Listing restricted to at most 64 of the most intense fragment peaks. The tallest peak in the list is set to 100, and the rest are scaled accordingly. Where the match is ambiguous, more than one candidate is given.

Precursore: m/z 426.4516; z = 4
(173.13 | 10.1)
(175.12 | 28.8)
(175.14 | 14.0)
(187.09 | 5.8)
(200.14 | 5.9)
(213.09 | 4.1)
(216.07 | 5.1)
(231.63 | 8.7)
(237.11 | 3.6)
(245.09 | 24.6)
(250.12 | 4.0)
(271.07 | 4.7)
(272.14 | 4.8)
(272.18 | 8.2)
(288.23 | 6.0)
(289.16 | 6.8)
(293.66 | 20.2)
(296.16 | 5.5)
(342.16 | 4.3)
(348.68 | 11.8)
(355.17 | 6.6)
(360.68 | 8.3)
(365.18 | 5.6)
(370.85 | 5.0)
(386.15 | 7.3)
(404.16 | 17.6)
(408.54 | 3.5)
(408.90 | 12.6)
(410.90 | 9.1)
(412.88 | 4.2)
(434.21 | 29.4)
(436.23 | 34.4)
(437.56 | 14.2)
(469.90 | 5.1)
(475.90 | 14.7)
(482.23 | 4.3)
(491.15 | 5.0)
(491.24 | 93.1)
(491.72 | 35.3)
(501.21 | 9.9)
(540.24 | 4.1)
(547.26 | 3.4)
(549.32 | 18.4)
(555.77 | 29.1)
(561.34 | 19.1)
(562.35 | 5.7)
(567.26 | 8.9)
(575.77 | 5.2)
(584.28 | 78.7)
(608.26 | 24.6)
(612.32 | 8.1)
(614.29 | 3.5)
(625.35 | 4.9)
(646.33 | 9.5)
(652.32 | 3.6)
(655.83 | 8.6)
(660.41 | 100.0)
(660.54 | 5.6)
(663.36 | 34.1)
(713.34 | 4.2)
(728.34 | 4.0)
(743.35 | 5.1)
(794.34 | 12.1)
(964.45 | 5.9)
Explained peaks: y1 at 175.12, y3²⁺ at 231.63, y4²⁺ at 296.16, y5²⁺ at 360.68, y6²⁺ at 434.21, y7²⁺ at 491.72, y8²⁺ at 555.77, y8³⁺ at 370.85, y9²⁺ at 612.32, y9³⁺ at 408.54, y10²⁺ at 655.83, y10³⁺ at 437.56, y11²⁺ at 713.34, y11³⁺ at 475.90, y7-H2O at 964.45, y8-NH3²⁺ at 547.26, a2 at 250.12
First choice: NYDSLKDFEEMRR (confidence 0.99)
Chemical formula: C72H111N21O25S; Theoretical neutral mass: 1701.7781 Da; Precursor mass error: -0.5 ppm; Cleavages seen: 10 of 12; Protein: Cytochrome c oxidase subunit 6C (G9L0C4); Precursor neutral mass: 1701.777 Da; Order taken from the database: N1-Y2, M11-R12

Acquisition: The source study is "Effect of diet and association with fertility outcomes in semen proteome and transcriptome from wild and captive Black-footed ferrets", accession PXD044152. Sample species: Mustela nigripes. Digested with trypsin.